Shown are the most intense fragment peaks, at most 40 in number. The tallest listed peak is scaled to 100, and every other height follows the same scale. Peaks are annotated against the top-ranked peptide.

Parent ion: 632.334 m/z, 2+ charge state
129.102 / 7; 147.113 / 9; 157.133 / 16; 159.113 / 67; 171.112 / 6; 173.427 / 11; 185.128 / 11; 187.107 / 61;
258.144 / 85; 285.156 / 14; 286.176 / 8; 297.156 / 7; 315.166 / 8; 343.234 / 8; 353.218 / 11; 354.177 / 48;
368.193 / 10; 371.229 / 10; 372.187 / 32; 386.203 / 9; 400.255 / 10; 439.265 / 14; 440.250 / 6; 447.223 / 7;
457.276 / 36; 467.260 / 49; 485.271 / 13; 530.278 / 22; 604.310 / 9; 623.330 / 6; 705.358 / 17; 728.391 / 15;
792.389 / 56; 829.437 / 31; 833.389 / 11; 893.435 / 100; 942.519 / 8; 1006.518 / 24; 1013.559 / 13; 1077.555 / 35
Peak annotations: 147.11 is y1 +K; 400.26 is y4 +PGV; 457.28 is y5 +G; 604.31 is y6 +M[Oxidation]; 705.36 is y7 +T; 792.39 is y8 +S; 893.44 is y9 +T; 447.22 is y9 2+; 1006.52 is y10 +L; 1077.56 is y11 +A; 187.11 is b2 +SV; 258.14 is b3 +A; 371.23 is b4 +L; 129.10 is y1-H2O; 286.18 is y3-NH3; 440.25 is y5-NH3; 728.39 is y8-CH4SO; 829.44 is y9-CH4SO; 942.52 is y10-CH4SO; 1013.56 is y11-CH4SO; 530.28 is y11-H2O 2+; 353.22 is b4-H2O; 159.11 is a2; 343.23 is a4; 623.33 is prec-H2O 2+; 157.13 is internal-AL-CO; 171.11 is internal-VA; 185.13 is internal-AL
Peptide: SVALTSTM[Oxidation]GPGVK (high, 99%)
Modified residues: oxidation on M8 | Chemical formula: C53H94N14O19S | Intensity explained: 75% | Bonds covered: 9 of 12 | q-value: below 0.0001

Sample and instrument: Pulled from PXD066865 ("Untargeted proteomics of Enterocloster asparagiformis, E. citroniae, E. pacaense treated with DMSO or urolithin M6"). Digested with trypsin. Note that the instrument was Orbitrap Fusion.